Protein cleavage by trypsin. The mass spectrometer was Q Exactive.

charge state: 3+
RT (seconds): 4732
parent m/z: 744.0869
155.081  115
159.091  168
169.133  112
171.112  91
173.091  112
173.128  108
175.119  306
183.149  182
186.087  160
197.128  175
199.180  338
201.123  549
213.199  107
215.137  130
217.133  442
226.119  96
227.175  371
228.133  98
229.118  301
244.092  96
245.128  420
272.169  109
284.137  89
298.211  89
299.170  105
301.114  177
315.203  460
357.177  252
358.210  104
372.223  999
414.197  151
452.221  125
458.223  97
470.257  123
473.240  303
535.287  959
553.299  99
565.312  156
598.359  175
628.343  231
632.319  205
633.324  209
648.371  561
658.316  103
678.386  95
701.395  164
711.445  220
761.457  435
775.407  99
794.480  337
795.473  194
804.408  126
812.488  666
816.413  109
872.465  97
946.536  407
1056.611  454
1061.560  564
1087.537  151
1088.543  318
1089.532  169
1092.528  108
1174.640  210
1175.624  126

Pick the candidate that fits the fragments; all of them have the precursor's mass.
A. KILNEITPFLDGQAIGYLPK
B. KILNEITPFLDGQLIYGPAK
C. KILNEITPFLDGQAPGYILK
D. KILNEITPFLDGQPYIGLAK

B, sequence KILNEITPFLDGQLIYGPAK.

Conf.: confident
Interpreted peaks: [(155.08, "GP internal"), (169.13, "b_3-H2O(2+)"), (186.09, "GQ internal"), (197.13, "IT-H2O internal"), (201.12, "y_2-NH3"), (215.14, "IT internal"), (217.13, "PF-CO internal"), (226.12, "GPA internal"), (228.13, "LN internal"), (229.12, "LD internal"), (244.09, "NE internal"), (245.13, "PF internal"), (299.17, "GQL internal"), (301.11, "DGQ internal"), (315.20, "y_3"), (357.18, "LNE internal"), (358.21, "PFL internal"), (372.22, "y_4"), (414.20, "LDGQ internal"), (458.22, "NEIT internal"), (470.26, "ILNE internal"), (473.24, "PFLD internal"), (535.29, "y_5"), (598.36, "b_5"), (648.37, "y_6"), (658.32, "PFLDGQ internal"), (711.45, "b_6"), (761.46, "y_7"), (794.48, "b_7-H2O"), (812.49, "b_7"), (872.47, "y_16-H2O(2+)"), (946.54, "y_9"), (1056.61, "b_9"), (1061.56, "y_10"), (1174.64, "y_11")]
Another precursor seems to contribute: ILATPWTAPAWMK (2+), giving b_2 227.18, b_3 298.21, y_5 632.32, y_7 804.41, y_9 1087.54